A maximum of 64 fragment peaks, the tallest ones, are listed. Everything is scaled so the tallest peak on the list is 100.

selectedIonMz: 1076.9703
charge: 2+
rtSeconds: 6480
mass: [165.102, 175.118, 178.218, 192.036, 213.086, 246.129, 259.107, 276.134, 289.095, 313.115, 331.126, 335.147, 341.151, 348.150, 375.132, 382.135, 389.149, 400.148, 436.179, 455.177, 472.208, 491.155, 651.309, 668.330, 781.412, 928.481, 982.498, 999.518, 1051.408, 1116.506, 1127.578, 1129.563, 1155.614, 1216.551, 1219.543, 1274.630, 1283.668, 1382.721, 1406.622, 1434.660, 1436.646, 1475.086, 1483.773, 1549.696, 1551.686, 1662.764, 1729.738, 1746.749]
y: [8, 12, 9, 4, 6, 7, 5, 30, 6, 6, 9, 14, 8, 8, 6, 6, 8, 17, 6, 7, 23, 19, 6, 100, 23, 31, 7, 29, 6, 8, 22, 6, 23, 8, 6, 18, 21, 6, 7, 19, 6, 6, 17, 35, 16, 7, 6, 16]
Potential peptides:
- DSQC[+57.0215]IDC[+57.0215]FQAFLPVHC[+57.0215]R, 0.99
Formula: C91H137N27O28S3
Monoisotopic mass: 2151.9289 Da
Species: Homo sapiens
Order not shown by the fragments: D1-Q3, P13-V14
Peak annotations:
y1	175.118
internal FQ	276.134
internal QC[+57.0215]	289.095
b3-H2O	313.115
b3	331.126
y2	335.147
internal C[+57.0215]ID	389.149
y3-NH3	455.177
y3	472.208
b4	491.155
y5-NH3	651.309
y5	668.330
y6	781.412
y7	928.481
y8-NH3	982.498
y8	999.518
y9	1127.578
y10	1274.630
y11	1434.660
y12	1549.696
y13	1662.764

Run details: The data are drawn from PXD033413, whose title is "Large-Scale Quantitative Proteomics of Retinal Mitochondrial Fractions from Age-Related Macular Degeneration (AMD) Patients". The material is from Homo sapiens. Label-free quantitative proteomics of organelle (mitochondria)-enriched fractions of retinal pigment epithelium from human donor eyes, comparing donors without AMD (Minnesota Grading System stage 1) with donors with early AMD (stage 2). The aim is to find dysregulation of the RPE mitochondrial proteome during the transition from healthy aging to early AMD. Sample details: material: retinal pigment epithelium, organelle-enriched fraction; clinical group: early AMD (Minnesota Grading System stage 2). Proteins were subjected to digestion with trypsin. Spectra were acquired on Orbitrap Fusion Lumos.